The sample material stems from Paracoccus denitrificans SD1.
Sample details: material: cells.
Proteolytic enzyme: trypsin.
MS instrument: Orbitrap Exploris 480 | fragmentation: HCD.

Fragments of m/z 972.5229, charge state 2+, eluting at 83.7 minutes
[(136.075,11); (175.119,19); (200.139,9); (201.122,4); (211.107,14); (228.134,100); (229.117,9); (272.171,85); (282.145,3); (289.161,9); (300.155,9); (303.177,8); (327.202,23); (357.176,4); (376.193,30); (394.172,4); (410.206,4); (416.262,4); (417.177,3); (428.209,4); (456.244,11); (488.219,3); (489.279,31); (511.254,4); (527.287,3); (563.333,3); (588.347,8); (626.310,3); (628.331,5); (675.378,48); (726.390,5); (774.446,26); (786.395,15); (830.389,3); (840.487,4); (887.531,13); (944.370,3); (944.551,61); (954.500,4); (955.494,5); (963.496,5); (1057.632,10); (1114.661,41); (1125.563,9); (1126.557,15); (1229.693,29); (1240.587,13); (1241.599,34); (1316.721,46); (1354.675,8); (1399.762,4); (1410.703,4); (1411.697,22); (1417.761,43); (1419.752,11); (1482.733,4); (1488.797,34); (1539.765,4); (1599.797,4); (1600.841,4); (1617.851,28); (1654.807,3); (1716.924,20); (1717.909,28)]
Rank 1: VQVEATSDGLGLVSVLSNR
Confidence: 99%
Chemical formula: C82H142N24O30 | Calculated monoisotopic mass: 1943.0324 Da | Precursor error: -0.6 ppm | Share of listed intensity explained: 68% | Cleavages seen: 17 of 18 | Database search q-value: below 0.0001 | From protein: Alpha-2-macroglobulin domain protein (Pden_2364, A1B4L0) | Residues the ladder does not order: V1-Q2
Peak labels:
175.12	y1
200.14	a2
201.12	int(LS)
211.11	b2-NH3
228.13	b2
229.12	int(VE)
282.15	int(VEA-H2O)
289.16	y2
300.16	int(VEA)
327.20	b3
357.18	int(QVE)
376.19	y3
456.24	b4
489.28	y4
527.29	b5
588.35	y5
628.33	b6
675.38	y6
774.45	y7
830.39	b8
887.53	y8
944.55	y9
1057.63	y10
1114.66	y11
1229.69	y12
1316.72	y13
1399.76	y14-H2O
1417.76	y14
1488.80	y15
1600.84	y16-NH3
1617.85	y16
1716.92	y17